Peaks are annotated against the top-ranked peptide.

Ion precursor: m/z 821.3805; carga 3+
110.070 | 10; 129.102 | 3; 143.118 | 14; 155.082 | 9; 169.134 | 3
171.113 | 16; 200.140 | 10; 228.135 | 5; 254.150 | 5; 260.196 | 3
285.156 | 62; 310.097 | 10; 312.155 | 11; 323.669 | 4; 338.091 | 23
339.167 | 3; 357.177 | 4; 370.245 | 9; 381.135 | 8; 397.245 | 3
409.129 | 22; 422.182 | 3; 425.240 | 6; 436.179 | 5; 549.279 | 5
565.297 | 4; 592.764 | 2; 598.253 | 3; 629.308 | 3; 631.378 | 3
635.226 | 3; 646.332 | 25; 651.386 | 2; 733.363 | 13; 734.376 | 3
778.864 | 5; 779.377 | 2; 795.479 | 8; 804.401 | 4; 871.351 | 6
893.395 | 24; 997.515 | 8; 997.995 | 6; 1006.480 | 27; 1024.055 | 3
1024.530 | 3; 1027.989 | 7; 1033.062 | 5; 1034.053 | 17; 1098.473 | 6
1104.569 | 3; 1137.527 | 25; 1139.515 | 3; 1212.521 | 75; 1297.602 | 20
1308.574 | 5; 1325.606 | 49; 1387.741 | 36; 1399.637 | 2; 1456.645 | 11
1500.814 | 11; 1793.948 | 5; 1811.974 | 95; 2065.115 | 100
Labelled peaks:
110.070: Imm-H
310.097: a3
323.669: y5^2
338.091: b3
381.135: a4
409.129: b4
436.179: b8^2
549.279: y4
598.253: b11-17^2
629.308: y5-17
635.226: b6
646.332: y5
733.363: y6
871.351: b8
893.395: y7
1006.480: y8
1098.473: b10
1137.527: y9
1212.521: b11
1308.574: b12-17
1325.606: b12
1456.645: b13
Putative peptide: C(pyrocam)GHAPEVHINNIMLC(cam)SPPNYR - favoured, 70%

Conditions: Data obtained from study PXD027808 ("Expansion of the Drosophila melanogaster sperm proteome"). The biological material was derived from Drosophila melanogaster. Sample conditions: strain: w1118; material: sperm from seminal vesicles; time: 7 days old; medium: cornmeal medium. Protease for the digest: trypsin. Instrument = Q Exactive.